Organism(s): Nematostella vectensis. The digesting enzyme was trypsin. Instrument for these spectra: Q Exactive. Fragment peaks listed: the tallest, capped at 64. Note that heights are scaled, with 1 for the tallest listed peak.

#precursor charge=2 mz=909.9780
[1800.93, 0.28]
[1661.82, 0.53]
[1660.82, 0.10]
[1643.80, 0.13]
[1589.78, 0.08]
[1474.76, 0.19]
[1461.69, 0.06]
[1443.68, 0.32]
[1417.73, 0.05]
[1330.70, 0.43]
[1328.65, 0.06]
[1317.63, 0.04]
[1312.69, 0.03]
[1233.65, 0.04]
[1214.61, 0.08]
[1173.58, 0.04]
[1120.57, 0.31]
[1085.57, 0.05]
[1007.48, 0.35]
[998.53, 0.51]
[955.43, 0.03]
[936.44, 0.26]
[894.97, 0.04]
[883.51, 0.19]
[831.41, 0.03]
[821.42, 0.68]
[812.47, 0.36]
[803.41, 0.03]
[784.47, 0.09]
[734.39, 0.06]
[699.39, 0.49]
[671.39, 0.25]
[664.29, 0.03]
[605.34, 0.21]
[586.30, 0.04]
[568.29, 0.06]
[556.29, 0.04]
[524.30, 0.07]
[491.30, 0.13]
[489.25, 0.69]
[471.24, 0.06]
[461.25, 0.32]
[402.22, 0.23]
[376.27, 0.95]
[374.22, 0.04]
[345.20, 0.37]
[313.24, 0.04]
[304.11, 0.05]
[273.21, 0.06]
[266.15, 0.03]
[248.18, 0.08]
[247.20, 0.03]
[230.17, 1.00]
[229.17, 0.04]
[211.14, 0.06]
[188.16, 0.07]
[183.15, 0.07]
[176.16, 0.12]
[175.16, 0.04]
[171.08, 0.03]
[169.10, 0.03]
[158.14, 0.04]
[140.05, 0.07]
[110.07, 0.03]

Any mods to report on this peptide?
Yes: a TMT 6/10/11-plex tag on the N-terminus and a TMT 6/10/11-plex tag on K13.

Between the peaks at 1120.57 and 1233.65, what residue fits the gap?
A difference of 113.08 is observed; it matches leucine or isoleucine (L/I), residue mass 113.08.

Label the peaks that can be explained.
183.15 → PI-CO internal
211.14 → PI internal
230.17 → cleaved tag
345.20 → b1
374.22 → a2
376.27 → y1
402.22 → b2
461.25 → a3
471.24 → b3-H2O
489.25 → b3
491.30 → y2
568.29 → b4-H2O
586.30 → b4
605.34 → y3
671.39 → a5
699.39 → b5
734.39 → y4
784.47 → a6
803.41 → y5-H2O
812.47 → b6
821.42 → y5
883.51 → b7
936.44 → y6
998.53 → b8
1007.48 → y7
1085.57 → b9
1120.57 → y8
1214.61 → b10
1233.65 → y9
1312.69 → y10-H2O
1328.65 → b11
1330.70 → y10
1417.73 → y11
1443.68 → b12
1474.76 → y12

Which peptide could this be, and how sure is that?
1. [TMT6plex]-DGSPILADSENDK[TMT6plex] | 99%